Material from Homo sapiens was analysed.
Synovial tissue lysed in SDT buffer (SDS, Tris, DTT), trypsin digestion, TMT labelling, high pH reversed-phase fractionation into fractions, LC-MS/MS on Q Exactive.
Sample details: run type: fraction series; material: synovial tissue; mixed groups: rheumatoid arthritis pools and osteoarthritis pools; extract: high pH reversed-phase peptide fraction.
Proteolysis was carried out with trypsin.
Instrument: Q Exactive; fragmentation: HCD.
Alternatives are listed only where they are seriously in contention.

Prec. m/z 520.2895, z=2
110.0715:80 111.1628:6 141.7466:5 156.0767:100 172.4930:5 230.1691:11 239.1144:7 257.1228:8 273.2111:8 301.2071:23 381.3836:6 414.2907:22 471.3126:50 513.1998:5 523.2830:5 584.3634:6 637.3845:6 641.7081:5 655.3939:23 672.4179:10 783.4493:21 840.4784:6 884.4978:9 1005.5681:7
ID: [+229.1629]-AIGPSQTH (99%)
PTMs: a TMT 6/10/11-plex tag on the N-terminus
Chemical formula: C42[13C]4H75N12[15N]O14
Monoisotopic mass: 1038.5661 Da
Intensity explained: 85%
Cleavages seen: 6 of 7
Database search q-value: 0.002
Source protein: Proteoglycan 4 (PRG4, Q92954)
Organism: Homo sapiens
Observed mass: 1038.564 Da
Specificity: one end was not made by the enzyme
Order not shown by the fragments: P4-S5
Fragment annotation:
110.0715 80 imm(H)
111.1628 6 unknown
141.7466 5 unknown
156.0767 100 y(1)
172.4930 5 unknown
230.1691 11 cleaved tag
239.1144 7 y(2)-H2O
257.1228 8 y(2)
273.2111 8 a(1)
301.2071 23 b(1)
381.3836 6 unknown
414.2907 22 b(2)
471.3126 50 b(3)
513.1998 5 unknown
523.2830 5 unknown
584.3634 6 unknown
637.3845 6 b(5)-H2O
641.7081 5 unknown
655.3939 23 b(5)
672.4179 10 unknown
783.4493 21 b(6)
840.4784 6 unknown
884.4978 9 b(7)
1005.5681 7 unknown